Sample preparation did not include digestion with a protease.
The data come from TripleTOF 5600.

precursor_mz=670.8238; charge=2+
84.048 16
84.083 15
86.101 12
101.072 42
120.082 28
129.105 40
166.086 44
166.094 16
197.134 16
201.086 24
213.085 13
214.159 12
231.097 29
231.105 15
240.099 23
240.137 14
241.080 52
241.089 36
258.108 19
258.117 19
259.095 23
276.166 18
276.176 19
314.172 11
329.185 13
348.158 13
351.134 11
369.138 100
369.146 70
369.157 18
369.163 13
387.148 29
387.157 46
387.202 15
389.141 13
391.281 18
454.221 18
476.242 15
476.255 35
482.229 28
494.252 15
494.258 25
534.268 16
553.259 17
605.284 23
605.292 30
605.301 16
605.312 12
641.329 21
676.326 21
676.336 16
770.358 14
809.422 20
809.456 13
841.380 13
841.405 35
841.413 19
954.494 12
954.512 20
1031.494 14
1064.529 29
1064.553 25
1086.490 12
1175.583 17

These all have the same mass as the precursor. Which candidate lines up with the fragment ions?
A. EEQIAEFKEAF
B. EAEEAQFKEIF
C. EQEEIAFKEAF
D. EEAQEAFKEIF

A fits best. Matched b and y ion counts: 8 for A, 2 for B, 6 for C and 2 for D.

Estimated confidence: confident, 99%
Peak annotations:
immonium Q: 101.07
immonium F: 120.08
y(1): 166.09
a(2): 231.10
b(2)-H2O: 241.08
b(2): 259.10
IAE internal: 314.17
y(3)-H2O: 348.16
b(3)-H2O: 369.14
b(3): 387.15
y(4)-H2O: 476.26
b(4)-H2O: 482.23
y(4): 494.26
b(5)-H2O: 553.26
y(5): 641.33
y(6): 770.36
y(7): 841.41
y(8): 954.49
y(9)-H2O: 1064.53
b(9)-H2O: 1086.49